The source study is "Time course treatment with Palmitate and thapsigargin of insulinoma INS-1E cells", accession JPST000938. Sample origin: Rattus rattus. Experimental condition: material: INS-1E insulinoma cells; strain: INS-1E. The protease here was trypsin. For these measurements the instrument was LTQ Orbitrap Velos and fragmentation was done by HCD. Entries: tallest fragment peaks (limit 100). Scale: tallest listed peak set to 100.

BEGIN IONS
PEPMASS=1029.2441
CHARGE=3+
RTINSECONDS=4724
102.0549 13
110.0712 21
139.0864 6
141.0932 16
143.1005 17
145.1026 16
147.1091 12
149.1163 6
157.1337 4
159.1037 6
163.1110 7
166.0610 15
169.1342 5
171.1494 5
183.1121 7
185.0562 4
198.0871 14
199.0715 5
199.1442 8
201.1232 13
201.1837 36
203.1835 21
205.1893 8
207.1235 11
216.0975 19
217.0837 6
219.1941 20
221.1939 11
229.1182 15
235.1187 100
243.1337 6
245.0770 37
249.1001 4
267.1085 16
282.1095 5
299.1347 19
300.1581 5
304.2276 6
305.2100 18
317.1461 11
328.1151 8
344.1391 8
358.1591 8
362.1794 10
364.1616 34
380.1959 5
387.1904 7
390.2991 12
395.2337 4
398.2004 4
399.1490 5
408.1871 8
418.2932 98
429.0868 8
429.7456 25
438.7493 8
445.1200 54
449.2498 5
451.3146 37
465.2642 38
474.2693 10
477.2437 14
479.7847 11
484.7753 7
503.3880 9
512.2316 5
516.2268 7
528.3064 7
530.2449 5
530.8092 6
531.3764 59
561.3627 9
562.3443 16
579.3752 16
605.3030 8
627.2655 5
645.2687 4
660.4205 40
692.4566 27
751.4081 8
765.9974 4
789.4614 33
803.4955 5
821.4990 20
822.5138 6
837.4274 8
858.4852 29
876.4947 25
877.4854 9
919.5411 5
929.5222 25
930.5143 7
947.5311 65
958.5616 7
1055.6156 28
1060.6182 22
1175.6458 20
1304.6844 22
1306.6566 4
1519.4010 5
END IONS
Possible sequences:
  [+304.2054]-LIEESAIDEVVVTNTIPHEIQK[+304.2054] | confident, 99%
Modifications: an iTRAQ 8-plex tag on the N-terminus and an iTRAQ 8-plex tag on K22
Chemical formula: C123[13C]14H229N33[15N]2O44
Mass error: -2.1 ppm
Matched intensity: 71%
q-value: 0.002
From protein: Phosphoribosyl pyrophosphate synthase-associated protein 2 (Prpsap2, O08618)
Order not fixed by the main ion series: V10-I16
Annotation: y1 +K[+304.2054] at 451.31, y2 +Q at 579.38, y3 +I at 692.46, y4 +E at 821.50, y5 +H at 958.56, y5++ at 479.78, y6 +P at 1055.62, y6++ at 528.31, b1 +[+304.2054]-L at 418.29, b2 +I at 531.38, b3 +E at 660.42, b4 +E at 789.46, b5 +S at 876.49, b6 +A at 947.53, b7 +I at 1060.62, b8 +D at 1175.65, b9 +E at 1304.68, y2-H2O at 561.36, y2-NH3 at 562.34, y4-H2O at 803.50, b5-H2O at 858.49, b6-H2O at 929.52, a1 at 390.30, a2 at 503.39, a6 at 919.54, internal-VV-CO at 171.15, internal-VT-H2O at 183.11, internal-TN-H2O at 198.09, internal-ES-H2O at 199.07, internal-VV at 199.14, internal-VT at 201.12, internal-PH-CO at 207.12, internal-TN at 216.10, internal-ES at 217.08, internal-ID at 229.12, internal-PH at 235.12, internal-IE at 243.13, internal-DE at 245.08, internal-HE-H2O at 249.10, internal-HE at 267.11, internal-TNT-H2O at 299.13, internal-AID at 300.16, internal-TNT at 317.15, internal-DEV at 344.14, internal-IDE at 358.16, internal-HEI-H2O at 362.18, internal-PHE at 364.16, internal-HEI at 380.20, internal-SAID at 387.19, internal-TIPH at 449.25, internal-IPHE at 477.24, internal-PHEIQ at 605.30, Imm-E at 102.05, Imm-H at 110.07, cleaved tag at 305.21, y4 M+1 at 822.51, b5 M+1 at 877.49, b6-H2O M+1 at 930.51